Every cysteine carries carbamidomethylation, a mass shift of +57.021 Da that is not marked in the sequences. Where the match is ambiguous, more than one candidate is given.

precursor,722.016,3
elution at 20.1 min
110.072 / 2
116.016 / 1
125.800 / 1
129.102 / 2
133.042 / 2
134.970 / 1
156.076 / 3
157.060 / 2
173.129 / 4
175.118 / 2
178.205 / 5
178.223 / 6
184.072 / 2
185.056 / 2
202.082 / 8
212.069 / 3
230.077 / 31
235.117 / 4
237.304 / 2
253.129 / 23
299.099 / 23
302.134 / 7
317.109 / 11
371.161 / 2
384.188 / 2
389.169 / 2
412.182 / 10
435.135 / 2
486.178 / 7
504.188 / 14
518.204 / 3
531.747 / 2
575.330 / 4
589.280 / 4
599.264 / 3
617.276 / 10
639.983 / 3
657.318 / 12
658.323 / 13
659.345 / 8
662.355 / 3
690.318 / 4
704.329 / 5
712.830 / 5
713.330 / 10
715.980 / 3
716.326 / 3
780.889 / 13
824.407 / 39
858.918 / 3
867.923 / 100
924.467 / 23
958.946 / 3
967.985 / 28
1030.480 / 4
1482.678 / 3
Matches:
1. NDSLSSDQSESVRPSPPKPH	99%
Molecular formula: C89H142N28O35
Matched intensity: 68%
Measured neutral mass: 2163.026 Da
Peptide ends: one end was not made by the enzyme
Assigned peaks: y1 156.076, y2 253.129, y5 575.330, y6 662.355, y12²⁺ 659.345, y14²⁺ 780.889, y15²⁺ 824.407, y16²⁺ 867.923, y17²⁺ 924.467, y18²⁺ 967.985, b2 230.077, b3 317.109, y2-H2O 235.117, y16-H2O²⁺ 858.918, b2-H2O 212.069, b3-H2O 299.099, b4-H2O 412.182, a2 202.082, imm H 110.072

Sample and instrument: Sample details: run type: standard; material: synthetic tryptic peptide pool. Setup: Orbitrap Fusion ETD, HCD. Sample: chemically synthesised peptides.